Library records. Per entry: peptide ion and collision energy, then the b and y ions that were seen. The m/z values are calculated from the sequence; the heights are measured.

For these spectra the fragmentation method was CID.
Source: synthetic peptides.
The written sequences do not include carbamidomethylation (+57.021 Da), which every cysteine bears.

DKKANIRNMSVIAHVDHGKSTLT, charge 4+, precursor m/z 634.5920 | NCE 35
244.129	2	b2
372.224	4	b3
429.719	2	y8^2
457.591	2	b12^3
470.770	1	b8^2
479.254	4	y9^2
488.932	5	y14^3
526.956	9	b14^3
536.290	2	b9^2
547.783	3	y10^2
549.324	2	y5
557.304	1	b5
559.979	8	b15^3
570.626	2	y16^3
579.806	2	b10^2
583.302	4	y11^2
598.321	13	b16^3
606.346	100	y6
622.660	14	y17^3
644.007	2	b17^3
660.355	2	y18^3
663.015	2	b18^3
670.388	2	b6
685.882	2	b12^2
689.378	1	y13^2
698.369	4	y19^3
705.713	6	b19^3
722.048	23	y20^3
732.894	4	y14^2
734.724	2	b20^3
743.405	6	y7
764.746	31	y21^3
768.406	5	b21^3
789.930	4	b14^2
798.414	1	y15^2
806.101	11	b22^3
807.445	2	y22^3
839.464	4	b15^2
855.436	1	y16^2
858.432	5	y8
896.978	2	b16^2
957.500	2	y9
994.018	2	b18^2